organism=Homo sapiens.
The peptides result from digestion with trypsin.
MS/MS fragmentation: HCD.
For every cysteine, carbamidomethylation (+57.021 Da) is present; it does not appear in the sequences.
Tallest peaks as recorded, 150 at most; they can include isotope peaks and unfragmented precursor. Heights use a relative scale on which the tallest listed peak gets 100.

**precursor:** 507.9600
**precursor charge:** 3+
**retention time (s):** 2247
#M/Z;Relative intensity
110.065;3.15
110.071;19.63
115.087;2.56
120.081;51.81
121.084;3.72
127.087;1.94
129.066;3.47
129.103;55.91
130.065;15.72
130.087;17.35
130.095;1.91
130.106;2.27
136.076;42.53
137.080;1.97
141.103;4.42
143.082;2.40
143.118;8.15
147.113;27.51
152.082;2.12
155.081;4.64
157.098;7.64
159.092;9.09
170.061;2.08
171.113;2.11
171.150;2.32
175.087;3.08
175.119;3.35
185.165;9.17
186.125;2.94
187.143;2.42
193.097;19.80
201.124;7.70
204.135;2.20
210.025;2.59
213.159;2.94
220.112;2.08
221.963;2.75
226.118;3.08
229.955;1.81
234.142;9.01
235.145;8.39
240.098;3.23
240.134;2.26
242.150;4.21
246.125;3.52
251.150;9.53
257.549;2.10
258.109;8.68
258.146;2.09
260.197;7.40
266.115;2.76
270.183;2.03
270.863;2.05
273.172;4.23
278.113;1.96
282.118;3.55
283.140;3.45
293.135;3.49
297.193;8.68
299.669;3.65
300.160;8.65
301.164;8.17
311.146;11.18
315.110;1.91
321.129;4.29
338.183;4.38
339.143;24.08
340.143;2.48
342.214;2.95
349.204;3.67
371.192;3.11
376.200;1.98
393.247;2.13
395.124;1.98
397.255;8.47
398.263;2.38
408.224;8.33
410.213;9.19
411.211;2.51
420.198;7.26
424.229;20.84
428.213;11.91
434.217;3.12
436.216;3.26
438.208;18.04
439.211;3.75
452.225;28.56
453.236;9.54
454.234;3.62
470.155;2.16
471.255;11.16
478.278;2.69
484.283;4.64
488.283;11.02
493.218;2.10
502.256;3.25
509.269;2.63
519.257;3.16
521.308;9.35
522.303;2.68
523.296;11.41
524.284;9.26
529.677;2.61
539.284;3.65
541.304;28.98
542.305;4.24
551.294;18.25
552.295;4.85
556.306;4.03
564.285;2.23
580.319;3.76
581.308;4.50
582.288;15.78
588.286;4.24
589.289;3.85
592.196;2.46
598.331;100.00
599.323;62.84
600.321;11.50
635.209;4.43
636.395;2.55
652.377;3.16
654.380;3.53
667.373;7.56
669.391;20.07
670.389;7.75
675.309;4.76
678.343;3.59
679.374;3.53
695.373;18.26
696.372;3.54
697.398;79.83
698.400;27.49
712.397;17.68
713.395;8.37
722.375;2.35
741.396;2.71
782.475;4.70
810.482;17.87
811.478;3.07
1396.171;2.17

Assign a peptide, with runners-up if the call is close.
1. [Carbamyl]-KGLEQLLVGGSHLK | fairly high, 90%

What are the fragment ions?
147.11 y1; 260.20 y2; 397.26 y3; 484.28 y4; 541.30 y5; 598.33 y6; 299.67 y6++; 697.40 y7; 349.20 y7++; 810.48 y8; 342.21 b3; 471.26 b4; 300.16 b5++; 712.40 b6; 129.10 y1-H2O; 130.09 y1-NH3; 523.30 y5-H2O; 524.28 y5-NH3; 580.32 y6-H2O; 667.37 y13-NH3++; 454.23 b4-NH3; 581.31 b5-H2O; 582.29 b5-NH3; 695.37 b6-NH3; 143.12 int(GL-CO); 157.10 int(VG); 171.11 int(GL); 185.17 int(LV-CO); 213.16 int(LV); 240.10 int(EQ-H2O); 242.15 int(QL); 251.15 int(HL); 258.11 int(EQ); 270.18 int(LVG); 282.12 int(GSH); 338.18 int(SHL); 339.14 int(GGSH); 371.19 int(LEQ); 428.21 int(GLEQ); 110.07 imm H; 340.14 int(GGSH) isotope; 542.31 y5 isotope; 696.37 b6-NH3 isotope; 698.40 y7 isotope; 713.40 b6 isotope

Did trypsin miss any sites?
1 missed: after K1.

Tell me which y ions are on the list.
y1, y2, y3, y4, y5, y6, y7 and y8.